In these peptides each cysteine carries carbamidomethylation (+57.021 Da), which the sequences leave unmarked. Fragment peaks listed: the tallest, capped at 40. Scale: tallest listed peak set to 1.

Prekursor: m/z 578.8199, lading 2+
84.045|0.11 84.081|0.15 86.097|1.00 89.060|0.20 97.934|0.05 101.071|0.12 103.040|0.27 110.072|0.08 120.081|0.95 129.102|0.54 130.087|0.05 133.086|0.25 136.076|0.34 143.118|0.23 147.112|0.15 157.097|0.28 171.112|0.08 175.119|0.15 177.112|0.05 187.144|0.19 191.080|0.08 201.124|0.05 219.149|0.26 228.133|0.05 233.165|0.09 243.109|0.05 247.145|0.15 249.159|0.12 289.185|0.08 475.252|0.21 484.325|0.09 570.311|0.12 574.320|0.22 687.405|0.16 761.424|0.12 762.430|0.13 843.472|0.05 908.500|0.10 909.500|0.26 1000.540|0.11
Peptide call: [Carbamyl]-LANQLVGEAAK
Assignment confidence: 0.90
Next best: -
PTMs: carbamylation on the N-terminus
Elemental formula: C49H85N15O17
Precursor error: +0.4 ppm
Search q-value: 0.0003
Order taken from the database: N3-Q4, G7-E8
Marked peaks:
imm(E-H2O)	84.045
imm(K-NH3)	84.081
imm(L/I)	86.097
imm(Q)	101.071
a1	129.102
y1-NH3	130.087
y1	147.112
b1	157.097
y2-NH3	201.124
b2	228.133
y3	289.185
y5	475.252
p-NH3²⁺	570.311
y6	574.320
y7	687.405
y10	1000.540

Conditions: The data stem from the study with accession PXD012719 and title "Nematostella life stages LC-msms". The sample was prepared from Nematostella vectensis. Digestion: trypsin. Setup: Q Exactive, HCD.